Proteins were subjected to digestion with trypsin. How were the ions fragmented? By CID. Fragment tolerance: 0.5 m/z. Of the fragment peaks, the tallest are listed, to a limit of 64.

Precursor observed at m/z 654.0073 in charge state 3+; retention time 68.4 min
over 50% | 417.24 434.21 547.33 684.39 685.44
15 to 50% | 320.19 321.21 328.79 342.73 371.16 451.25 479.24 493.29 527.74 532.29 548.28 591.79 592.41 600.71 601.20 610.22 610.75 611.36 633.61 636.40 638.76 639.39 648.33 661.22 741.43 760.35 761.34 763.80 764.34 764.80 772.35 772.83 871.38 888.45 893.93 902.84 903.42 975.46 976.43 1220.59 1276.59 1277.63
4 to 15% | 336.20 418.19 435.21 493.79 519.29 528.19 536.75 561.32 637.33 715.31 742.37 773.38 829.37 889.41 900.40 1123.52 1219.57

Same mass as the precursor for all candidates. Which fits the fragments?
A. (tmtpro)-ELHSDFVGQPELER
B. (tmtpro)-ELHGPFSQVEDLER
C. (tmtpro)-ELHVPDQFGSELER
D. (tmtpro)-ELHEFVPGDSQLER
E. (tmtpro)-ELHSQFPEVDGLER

Candidate B. Number of matched b and y ions: 11 for A, 25 for B, 13 for C, 12 for D and 12 for E.

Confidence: almost certain
Peak annotations: 342.73 (b3^2), 371.16 (b4^2), 417.24 (y3), 418.19 (y3+i), 434.21 (b1), 435.21 (b1+i), 493.29 (b6^2), 519.29 (a2), 527.74 (b7-18^2), 532.29 (y4), 536.75 (b7^2), 547.33 (b2), 548.28 (b2+i), 591.79 (b8-18^2), 600.71 (b8^2), 610.22 (y10^2), 638.76 (y11^2), 648.33 (parent-18^3), 661.22 (y5), 684.39 (b3), 685.44 (b3+i), 741.43 (b4), 760.35 (y6), 761.34 (y6+i), 764.34 (y13^2), 772.83 (b11^2), 871.38 (y7-17), 888.45 (y7), 893.93 (b13^2), 975.46 (y8), 976.43 (y8+i), 1219.57 (y10), 1276.59 (y11)